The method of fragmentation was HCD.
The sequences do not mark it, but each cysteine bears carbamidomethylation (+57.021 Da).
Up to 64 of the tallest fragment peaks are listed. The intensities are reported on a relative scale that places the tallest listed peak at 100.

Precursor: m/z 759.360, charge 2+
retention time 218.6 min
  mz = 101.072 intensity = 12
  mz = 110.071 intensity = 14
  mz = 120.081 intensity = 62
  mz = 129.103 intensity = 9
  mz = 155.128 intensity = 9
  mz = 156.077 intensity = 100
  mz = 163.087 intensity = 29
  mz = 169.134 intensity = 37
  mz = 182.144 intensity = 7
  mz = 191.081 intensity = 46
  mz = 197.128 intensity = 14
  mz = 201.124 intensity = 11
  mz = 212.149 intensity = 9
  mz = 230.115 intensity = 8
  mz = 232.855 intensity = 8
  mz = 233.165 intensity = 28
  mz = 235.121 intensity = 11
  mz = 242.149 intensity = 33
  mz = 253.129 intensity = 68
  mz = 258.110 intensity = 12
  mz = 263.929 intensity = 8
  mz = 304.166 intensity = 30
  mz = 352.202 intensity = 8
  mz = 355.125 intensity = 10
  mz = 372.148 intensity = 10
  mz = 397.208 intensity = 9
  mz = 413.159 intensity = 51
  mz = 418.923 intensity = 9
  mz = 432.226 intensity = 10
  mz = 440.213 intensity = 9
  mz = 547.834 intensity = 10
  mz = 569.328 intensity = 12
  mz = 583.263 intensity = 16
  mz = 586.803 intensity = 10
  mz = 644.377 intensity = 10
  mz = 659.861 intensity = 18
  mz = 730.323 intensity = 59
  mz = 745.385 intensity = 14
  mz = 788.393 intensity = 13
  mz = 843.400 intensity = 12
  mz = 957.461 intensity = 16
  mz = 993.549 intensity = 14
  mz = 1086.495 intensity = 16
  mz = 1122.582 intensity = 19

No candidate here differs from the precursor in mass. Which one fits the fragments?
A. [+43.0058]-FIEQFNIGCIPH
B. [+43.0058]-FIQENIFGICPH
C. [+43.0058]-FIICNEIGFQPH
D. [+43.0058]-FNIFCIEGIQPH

B; [+43.0058]-FIQENIFGICPH. A count of matched b and y ions gives 6 for A, 11 for B, 4 for C and 4 for D.

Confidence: 99%
Identified fragments: 156.077: y1, 253.129: y2, 413.159: y3, 583.263: y5, 730.323: y6, 957.461: y8, 1086.495: y9, 191.081: b1, 304.166: b2, 432.226: b3, 788.393: b6, 235.121: y2-H2O, 163.087: a1, 230.115: internal-QE-CO, 242.149: internal-IQ, 258.110: internal-QE, 372.148: internal-QEN, 101.072: immonium Q, 110.071: immonium H, 120.081: immonium F